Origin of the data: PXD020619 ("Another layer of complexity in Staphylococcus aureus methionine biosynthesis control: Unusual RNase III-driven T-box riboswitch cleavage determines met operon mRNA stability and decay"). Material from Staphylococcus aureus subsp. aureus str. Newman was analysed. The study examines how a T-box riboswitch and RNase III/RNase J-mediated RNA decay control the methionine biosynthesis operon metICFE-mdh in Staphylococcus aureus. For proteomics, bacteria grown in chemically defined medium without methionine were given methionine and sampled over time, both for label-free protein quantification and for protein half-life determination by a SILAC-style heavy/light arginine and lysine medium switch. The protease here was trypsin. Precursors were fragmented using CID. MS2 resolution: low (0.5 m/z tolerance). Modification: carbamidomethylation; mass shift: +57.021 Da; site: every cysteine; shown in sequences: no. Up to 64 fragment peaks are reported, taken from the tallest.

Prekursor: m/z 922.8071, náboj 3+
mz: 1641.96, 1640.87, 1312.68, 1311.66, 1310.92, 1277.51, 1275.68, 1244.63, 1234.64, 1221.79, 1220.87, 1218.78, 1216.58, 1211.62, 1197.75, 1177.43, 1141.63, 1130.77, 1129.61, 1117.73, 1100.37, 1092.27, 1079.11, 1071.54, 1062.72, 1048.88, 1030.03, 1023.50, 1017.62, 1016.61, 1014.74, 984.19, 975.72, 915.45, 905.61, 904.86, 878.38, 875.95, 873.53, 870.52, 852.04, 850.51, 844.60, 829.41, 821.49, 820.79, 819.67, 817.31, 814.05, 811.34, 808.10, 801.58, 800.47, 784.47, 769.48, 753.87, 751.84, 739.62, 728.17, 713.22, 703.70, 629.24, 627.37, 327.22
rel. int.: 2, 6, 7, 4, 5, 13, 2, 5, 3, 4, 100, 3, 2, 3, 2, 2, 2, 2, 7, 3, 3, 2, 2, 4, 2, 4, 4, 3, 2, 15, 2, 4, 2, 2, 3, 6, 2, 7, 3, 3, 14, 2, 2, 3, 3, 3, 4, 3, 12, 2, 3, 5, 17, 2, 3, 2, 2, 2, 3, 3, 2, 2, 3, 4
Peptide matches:
1) NVIPSDLTDKNDPIDITDPSGEVIAK (99%)
Modified residues: none | Calculated mass: 2765.3971 Da | Error: +0.9 ppm | Cleavages seen: 9 of 25 | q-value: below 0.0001 | Protein: Serine-aspartate repeat-containing protein E (sdrE, O86489) | Protein positions: 334-359 | Precursor neutral mass: 2765.399 Da | Stretches of unproven order: N1-V2, P4-D12, P13-I14, P19-V23, I24-K26
Ions assigned:
b3	327.22
y8	800.47
y8 13C	801.58
y23+++	814.05
y24+++	852.04
b16++	875.95
y9	915.45
b18++	984.19
y10	1016.61
y10 13C	1017.62
b19-H2O++	1023.50
y11	1129.61
y11 13C	1130.77
y23-H2O++	1211.62
b23++	1218.78
y23++	1220.87
y12	1244.63
y24++	1277.51
b12	1312.68